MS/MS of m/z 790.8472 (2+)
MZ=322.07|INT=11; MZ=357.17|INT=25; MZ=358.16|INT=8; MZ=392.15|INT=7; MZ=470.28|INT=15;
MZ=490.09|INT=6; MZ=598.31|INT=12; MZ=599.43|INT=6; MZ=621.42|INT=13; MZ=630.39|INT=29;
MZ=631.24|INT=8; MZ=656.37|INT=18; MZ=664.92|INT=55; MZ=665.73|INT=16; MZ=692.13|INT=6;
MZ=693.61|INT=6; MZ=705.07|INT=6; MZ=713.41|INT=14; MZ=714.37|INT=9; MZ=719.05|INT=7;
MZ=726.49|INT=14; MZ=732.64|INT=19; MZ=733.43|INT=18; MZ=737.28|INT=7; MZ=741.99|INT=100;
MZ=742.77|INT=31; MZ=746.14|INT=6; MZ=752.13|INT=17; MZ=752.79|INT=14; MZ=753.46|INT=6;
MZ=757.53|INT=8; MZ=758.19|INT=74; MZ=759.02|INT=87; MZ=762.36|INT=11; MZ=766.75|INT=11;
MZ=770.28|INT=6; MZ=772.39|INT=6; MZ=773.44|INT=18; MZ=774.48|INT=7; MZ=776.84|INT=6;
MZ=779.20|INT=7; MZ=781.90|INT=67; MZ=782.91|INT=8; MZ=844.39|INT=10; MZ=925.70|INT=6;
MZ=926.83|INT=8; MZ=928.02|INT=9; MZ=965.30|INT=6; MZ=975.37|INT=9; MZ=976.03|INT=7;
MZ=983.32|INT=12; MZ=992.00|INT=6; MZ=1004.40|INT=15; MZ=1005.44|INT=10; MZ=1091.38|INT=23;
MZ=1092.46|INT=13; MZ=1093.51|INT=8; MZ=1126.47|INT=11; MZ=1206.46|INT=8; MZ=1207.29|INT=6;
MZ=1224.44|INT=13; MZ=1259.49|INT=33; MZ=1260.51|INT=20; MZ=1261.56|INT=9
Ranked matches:
1) GPS(+79.97)PASC(+57.02)MDQLPIK 99%
Mods: phosphorylation on S3 and carbamidomethylation on C7 | Calculated mass: 1579.6776 Da | Share of listed intensity explained: 54% | Cleavages seen: 9 of 13 | Source protein: Synaptotagmin-11 (Syt11, Q9R0N3) | Residues: 111-124 | Measured neutral mass: 1579.680 Da | Order taken from the database: P2-S3, P4-A5, P12-K14
Assigned peaks: 357.17 (y3); 470.28 (y4); 598.31 (y5); 713.41 (y6); 844.39 (y7); 1004.40 (y8); 1091.38 (y9); 1259.49 (y11); 630.39 (y11^2+); 762.36 (y13^2+); 322.07 (b3); 490.09 (b5); 737.28 (b7); 983.32 (b9); 1224.44 (b11); 621.42 (y11-18^2+); 664.92 (y12-98^2+); 392.15 (b5-98); 719.05 (b7-18); 770.28 (b8-98); 965.30 (b9-18); 1126.47 (b11-98); 1206.46 (b11-18); 741.99 (precursor-98^2+); 781.90 (precursor-18^2+); 358.16 (y3 M+1); 599.43 (y5 M+1); 1005.44 (y8 M+1); 1092.46 (y9 M+1); 1260.51 (y11 M+1)

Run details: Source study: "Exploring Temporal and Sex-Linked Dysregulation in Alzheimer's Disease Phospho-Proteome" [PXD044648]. The sample was obtained from Mus musculus. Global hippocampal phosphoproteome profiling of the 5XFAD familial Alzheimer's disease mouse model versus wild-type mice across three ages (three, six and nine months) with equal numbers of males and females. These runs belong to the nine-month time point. The peptides result from digestion with trypsin. Instrument = LTQ Orbitrap Elite; fragmentation = CID. Low-resolution MS/MS; allow 0.5 m/z on fragment masses.